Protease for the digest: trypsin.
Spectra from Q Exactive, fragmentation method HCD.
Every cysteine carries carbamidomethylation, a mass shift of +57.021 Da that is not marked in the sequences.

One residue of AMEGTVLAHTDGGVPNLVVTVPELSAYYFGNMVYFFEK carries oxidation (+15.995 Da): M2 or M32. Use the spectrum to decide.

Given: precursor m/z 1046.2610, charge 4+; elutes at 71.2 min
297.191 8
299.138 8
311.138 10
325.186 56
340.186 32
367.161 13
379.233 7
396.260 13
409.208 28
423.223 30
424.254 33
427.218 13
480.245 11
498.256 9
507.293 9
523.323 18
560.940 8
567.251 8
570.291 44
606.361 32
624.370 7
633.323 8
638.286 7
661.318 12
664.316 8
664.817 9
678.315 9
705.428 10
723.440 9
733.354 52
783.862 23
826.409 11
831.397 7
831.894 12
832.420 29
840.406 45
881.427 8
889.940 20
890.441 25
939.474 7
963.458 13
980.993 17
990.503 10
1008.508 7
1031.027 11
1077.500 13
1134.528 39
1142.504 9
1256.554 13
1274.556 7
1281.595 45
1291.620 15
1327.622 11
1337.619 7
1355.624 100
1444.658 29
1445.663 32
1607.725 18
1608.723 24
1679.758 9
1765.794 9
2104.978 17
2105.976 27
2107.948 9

The modified residue is M2: AM[Oxidation]EGTVLAHTDGGVPNLVVTVPELSAYYFGNMVYFFEK. A modification at M2 accounts for b17++ at 840.406, y10+ at 1281.595 and b14+ at 1355.624, whereas one at M32 does not.

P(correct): 0.99
Interpreted peaks: YF internal (311.138), PNL internal (325.186), PEL internal (340.186), y3+ (423.223), VPNL internal (424.254), TVPE internal (427.218), PELSA internal (498.256), PNLVV internal (523.323), y4+ (570.291), PNLVVT internal (624.370), PELSAY internal (661.318), b14++ (678.315), y5+ (733.354), b16++ (783.862), b17-H2O++ (831.397), b17-NH3++ (831.894), y6+ (832.420), b17++ (840.406), b18-NH3++ (881.427), b18++ (889.940), b18++ isotope (890.441), b19++ (939.474), y7+ (963.458), b20-H2O++ (980.993), b21-NH3++ (1031.027), y8+ (1077.500), y9+ (1134.528), b11+ (1142.504), b13+ (1256.554), y10+ (1281.595), b14-CH4SO+ (1291.620), a14+ (1327.622), b14-H2O+ (1337.619), b14+ (1355.624), y11+ (1444.658), y11+ isotope (1445.663), y12+ (1607.725), y12+ isotope (1608.723), y14+ (1765.794), y17+ (2104.978), y17+ isotope (2105.976)